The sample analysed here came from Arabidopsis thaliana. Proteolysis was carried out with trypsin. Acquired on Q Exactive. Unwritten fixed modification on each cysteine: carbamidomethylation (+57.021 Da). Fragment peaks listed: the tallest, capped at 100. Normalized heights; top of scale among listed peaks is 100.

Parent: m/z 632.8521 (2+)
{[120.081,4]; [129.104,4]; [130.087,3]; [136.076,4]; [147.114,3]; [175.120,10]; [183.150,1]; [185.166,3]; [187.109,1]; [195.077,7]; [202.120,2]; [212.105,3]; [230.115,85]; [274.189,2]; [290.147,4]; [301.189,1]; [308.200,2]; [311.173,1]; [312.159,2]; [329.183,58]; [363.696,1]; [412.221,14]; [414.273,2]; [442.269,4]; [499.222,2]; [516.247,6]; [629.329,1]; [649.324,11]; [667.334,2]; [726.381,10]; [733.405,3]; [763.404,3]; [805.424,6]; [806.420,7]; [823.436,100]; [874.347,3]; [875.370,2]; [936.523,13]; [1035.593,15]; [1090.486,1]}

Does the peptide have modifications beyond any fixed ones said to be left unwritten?
Nope.

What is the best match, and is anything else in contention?
* TQVIPPLPEDR: 99%

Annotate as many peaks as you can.
y1	175.120
a2	202.120
b2-H2O	212.105
b2	230.115
y2	290.147
a3	301.189
int. IPP	308.200
b3-H2O	311.173
b3-NH3	312.159
b3	329.183
y6++	363.696
y7++	412.221
a4	414.273
b4	442.269
y4-NH3	499.222
y4	516.247
y5	629.329
int. PPLPED	649.324
y6	726.381
y7-H2O	805.424
y7-NH3	806.420
y7	823.436
y8	936.523
y9	1035.593

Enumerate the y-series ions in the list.
y1, y2, y4, y5, y6, y7, y8 and y9.

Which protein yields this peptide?
Probable cytosolic oligopeptidase A (CYOP, Q949P2), residues 598 to 608 (other genes whose proteins hold it: 5).